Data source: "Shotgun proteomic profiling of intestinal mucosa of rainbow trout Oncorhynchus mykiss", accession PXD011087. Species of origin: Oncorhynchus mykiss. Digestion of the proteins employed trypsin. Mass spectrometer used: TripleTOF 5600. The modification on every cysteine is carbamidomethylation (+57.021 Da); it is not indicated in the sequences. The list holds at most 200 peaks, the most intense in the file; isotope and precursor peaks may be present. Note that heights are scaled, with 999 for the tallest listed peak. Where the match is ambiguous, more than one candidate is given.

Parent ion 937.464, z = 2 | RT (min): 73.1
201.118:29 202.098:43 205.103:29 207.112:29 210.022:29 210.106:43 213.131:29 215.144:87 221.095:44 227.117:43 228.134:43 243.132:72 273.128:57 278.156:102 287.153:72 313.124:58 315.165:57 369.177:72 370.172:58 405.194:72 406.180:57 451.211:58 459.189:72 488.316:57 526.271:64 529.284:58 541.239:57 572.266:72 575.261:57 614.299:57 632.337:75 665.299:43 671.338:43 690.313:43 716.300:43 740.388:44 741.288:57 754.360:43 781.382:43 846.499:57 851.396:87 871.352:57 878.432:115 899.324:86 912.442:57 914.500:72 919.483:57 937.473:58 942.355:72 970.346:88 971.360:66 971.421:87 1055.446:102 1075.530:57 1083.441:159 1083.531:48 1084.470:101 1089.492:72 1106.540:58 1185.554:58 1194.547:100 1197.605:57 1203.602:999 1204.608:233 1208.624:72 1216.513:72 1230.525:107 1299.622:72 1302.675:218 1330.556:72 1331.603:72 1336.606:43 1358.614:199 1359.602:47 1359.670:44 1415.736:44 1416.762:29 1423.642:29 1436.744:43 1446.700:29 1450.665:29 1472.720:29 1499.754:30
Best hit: DASGQLVPTSWEDVLTR
Confidence: 0.90
Mods: none | Calculated monoisotopic mass: 1872.9218 Da | Species: Oncorhynchus mykiss | Neutral mass: 1872.913 Da | Residues the ladder does not order: D1-Q5, T9-D13, V14-R17
Peaks accounted for: 459.189 b5, 488.316 y4, 572.266 b6, 671.338 b7, 937.473 precursor²⁺, 1106.540 y9, 1203.602 y10, 1204.608 y10 isotope, 1302.675 y11, 1415.736 y12